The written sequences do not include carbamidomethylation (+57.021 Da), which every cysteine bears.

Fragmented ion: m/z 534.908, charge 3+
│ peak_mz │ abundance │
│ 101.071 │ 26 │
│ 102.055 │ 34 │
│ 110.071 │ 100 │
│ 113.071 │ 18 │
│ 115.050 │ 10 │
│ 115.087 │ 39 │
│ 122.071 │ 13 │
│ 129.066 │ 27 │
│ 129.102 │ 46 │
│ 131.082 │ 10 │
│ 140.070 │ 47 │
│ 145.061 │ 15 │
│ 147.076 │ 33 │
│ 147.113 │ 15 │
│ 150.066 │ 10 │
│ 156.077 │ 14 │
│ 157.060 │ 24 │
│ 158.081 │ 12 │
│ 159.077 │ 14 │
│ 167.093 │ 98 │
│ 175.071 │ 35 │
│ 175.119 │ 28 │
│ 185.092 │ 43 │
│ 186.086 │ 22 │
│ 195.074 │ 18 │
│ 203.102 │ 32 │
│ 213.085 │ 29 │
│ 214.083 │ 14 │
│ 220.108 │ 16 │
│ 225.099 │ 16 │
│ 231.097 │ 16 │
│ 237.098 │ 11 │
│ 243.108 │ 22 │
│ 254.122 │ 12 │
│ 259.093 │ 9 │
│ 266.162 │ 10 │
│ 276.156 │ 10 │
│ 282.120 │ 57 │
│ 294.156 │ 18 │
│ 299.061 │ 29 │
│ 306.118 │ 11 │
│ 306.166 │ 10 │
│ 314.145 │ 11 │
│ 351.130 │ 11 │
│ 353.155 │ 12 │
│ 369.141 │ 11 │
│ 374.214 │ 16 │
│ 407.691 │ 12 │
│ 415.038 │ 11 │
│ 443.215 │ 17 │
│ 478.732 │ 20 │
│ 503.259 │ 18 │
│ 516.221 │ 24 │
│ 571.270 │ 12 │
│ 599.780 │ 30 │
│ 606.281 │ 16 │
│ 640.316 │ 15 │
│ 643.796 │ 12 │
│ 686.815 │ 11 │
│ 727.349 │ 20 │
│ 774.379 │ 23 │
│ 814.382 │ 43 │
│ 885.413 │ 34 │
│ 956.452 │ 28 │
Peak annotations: 101.071 Imm-Q | 102.055 a1 | 110.071 Imm-H | 175.119 y1 | 203.102 a2 | 213.085 b2-18 | 231.097 b2 | 243.108 internal-GGQ | 314.145 internal-GGQA | 374.214 y3 | 407.691 y7(2+) | 443.215 y8(2+) | 478.732 y9(2+) | 503.259 y4 | 571.270 y11(2+) | 599.780 y12(2+) | 640.316 y5 | 686.815 y14(2+) | 727.349 y6 | 814.382 y7 | 885.413 y8 | 956.452 y9
Match: ETSSGGQAASSHEQAR
Chance of being right: 99%
Modifications: none; Elemental formula: C61H99N23O28; Calculated mass: 1601.7030 Da; Explained intensity: 39%; Backbone bonds with an ion: 11 of 15; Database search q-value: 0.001; From protein: Filaggrin (FLG, P20930); Organism: Homo sapiens; Order not fixed by the main ion series: E1-T2, G6-Q7, Q14-A15

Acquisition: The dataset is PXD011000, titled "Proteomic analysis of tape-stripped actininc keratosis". Taxon: Homo sapiens. Conditions of this sample: material: skin stratum corneum (tape strip); clinical group: normal skin. Protease for the digest: trypsin. The fragmentation method was HCD, and the measurements were made on Q Exactive.